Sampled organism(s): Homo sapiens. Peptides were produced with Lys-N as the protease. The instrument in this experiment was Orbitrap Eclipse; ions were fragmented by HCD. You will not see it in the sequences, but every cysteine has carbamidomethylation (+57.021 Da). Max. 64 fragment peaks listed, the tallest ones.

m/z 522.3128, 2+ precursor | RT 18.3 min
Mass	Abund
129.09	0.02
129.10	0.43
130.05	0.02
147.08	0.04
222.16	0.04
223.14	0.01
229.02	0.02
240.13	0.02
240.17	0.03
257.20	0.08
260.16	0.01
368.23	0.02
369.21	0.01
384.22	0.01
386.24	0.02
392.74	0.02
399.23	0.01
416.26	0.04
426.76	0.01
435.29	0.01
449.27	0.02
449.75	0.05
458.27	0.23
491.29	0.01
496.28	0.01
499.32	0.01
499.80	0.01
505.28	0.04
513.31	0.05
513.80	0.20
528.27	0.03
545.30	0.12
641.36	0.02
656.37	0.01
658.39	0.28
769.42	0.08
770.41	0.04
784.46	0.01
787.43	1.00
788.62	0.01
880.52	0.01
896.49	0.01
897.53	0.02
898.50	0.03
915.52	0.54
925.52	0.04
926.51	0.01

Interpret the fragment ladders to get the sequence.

The uncharged mass of the precursor at m/z 522.3128 (2+) is 1042.611 Da.

In the y series, reading runs from the C-terminus and begins at water plus a proton (19.018):
y1 147.08: +128.06 = Q
y2 260.16: +113.08 = L/I
y3 416.26: +156.10 = R
y4 545.30: +129.04 = E
y5 658.39: +113.09 = L/I
y6 787.43: +129.04 = E
y7 915.52: +128.09 = K
MH+ - last y ion: 128.10 = K

b series, N-terminal residue first, counted from a proton (1.007):
b2 257.20: +256.19 = perhaps K + K
b3 386.24: +129.04 = E
b4 499.32: +113.08 = L/I
b6 784.46: +285.14 = a gap that could be E + R, or V + W
End of the b ladder to MH+ - H2O: 241.15 = a gap that could be L/I + Q

This spectrum was matched to KKEIERLQ, which has a computed mass of 1042.613 Da. These steps cannot tell L from I.

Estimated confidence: 0.90
Other possibilities: KKELERLQ, 0.05
Peak assignments under the best match: 147.08 = y1, 260.16 = y2, 416.26 = y3, 545.30 = y4, 658.39 = y5, 787.43 = y6, 915.52 = y7, 458.27 = y7++, 257.20 = b2, 386.24 = b3, 499.32 = b4, 784.46 = b6, 392.74 = b6++, 449.27 = b7++, 130.05 = y1-NH3, 399.23 = y3-NH3, 528.27 = y4-NH3, 641.36 = y5-NH3, 769.42 = y6-H2O, 898.50 = y7-NH3, 449.75 = y7-NH3++, 240.17 = b2-NH3, 368.23 = b3-H2O, 369.21 = b3-NH3, 384.22 = b6-NH3++, 880.52 = b7-NH3, 513.31 = parent-H2O++, 513.80 = parent-NH3++